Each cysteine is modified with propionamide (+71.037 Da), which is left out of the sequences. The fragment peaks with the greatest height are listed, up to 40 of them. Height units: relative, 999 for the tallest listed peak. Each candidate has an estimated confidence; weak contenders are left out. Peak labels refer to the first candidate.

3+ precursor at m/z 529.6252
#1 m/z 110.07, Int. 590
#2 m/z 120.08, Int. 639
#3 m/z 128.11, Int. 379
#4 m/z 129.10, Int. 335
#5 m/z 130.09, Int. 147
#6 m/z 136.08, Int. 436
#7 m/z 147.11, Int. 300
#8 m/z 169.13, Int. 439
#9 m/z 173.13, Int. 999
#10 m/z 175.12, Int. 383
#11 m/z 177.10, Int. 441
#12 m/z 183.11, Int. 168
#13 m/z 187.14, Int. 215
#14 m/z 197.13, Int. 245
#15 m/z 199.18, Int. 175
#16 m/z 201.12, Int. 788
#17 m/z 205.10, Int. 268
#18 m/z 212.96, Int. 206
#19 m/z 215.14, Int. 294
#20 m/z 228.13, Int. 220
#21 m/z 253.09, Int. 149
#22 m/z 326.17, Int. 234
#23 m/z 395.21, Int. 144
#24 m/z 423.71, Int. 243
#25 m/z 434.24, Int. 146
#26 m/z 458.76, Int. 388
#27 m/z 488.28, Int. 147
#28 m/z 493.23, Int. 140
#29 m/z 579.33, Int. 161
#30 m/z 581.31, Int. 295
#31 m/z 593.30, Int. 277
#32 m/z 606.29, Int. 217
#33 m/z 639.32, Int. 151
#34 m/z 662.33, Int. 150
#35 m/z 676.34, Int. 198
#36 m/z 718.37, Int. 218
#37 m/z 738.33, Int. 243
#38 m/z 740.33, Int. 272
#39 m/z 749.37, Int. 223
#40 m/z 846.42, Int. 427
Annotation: 173.13 a_2 | 175.12 y_1 | 183.11 b_2-H2O | 201.12 b_2 | 423.71 y_7 2+ | 488.28 y_4 | 662.33 y_5 | 749.37 y_6 | 846.42 y_7
Proposed peptide: TVVNIITPSCIAER [90%]
Matched intensity: 29%
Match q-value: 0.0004
Source protein: Kynureninase (KYNU, A0A3Q1MGN6)
Location: 418-431
Neutral mass: 1585.854 Da

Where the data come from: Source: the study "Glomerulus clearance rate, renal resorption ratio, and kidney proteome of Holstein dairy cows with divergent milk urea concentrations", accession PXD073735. Taxonomy: Bos taurus. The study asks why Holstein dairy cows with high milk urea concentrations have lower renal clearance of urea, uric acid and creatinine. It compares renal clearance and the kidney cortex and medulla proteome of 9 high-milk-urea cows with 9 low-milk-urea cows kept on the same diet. Proteins were subjected to digestion with trypsin. MS/MS acquired on Q Exactive HF.